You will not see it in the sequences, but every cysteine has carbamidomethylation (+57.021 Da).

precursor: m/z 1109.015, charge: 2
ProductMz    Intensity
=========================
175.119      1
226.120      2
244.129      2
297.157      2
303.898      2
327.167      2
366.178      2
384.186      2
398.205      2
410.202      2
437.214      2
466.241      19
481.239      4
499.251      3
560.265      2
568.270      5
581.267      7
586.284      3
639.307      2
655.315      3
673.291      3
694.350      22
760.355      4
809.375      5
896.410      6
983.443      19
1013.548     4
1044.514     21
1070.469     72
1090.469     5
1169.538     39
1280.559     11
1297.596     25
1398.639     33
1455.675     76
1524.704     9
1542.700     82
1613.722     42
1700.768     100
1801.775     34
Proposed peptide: AATATTSASGTQVSSSDIDYQR - firm
PTMs: none; Elemental formula: C89H145N27O39; Monoisotopic mass: 2216.0193 Da; Intensity explained: 85%; Backbone bonds with an ion: 16 of 21; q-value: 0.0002; Protein match: DNA-directed RNA polymerase I subunit RPA1 (PPAR00522_LOCUS10163, A0A7S0UZU6); Position in protein: 121-142; Observed mass: 2216.015 Da; Residues the ladder does not order: A1-T3, A4-T6, Y20-Q21
Peak assignments: 175.119 [y1 +R] | 466.241 [y3 +YQ] | 581.267 [y4 +D] | 694.350 [y5 +I] | 809.375 [y6 +D] | 896.410 [y7 +S] | 983.443 [y8 +S] | 1070.469 [y9 +S] | 1169.538 [y10 +V] | 1297.596 [y11 +Q] | 1398.639 [y12 +T] | 1455.675 [y13 +G] | 1542.700 [y14 +S] | 1613.722 [y15 +A] | 1700.768 [y16 +S] | 244.129 [b3 +AAT] | 1280.559 [y11-NH3] | 1524.704 [y14-H2O] | 226.120 [b3-H2O] | 297.157 [b4-H2O] | 398.205 [b5-H2O] | 499.251 [b6-H2O] | 586.284 [b7-H2O]

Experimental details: Origin (species): Polytomella sp. SAG 198.80. Sample conditions: strain: SAG 198.80; material: cells; medium: HAP medium with acetate (1 gC/L); time: exponential growth phase. Enzyme: trypsin. MS instrument: Q Exactive HF.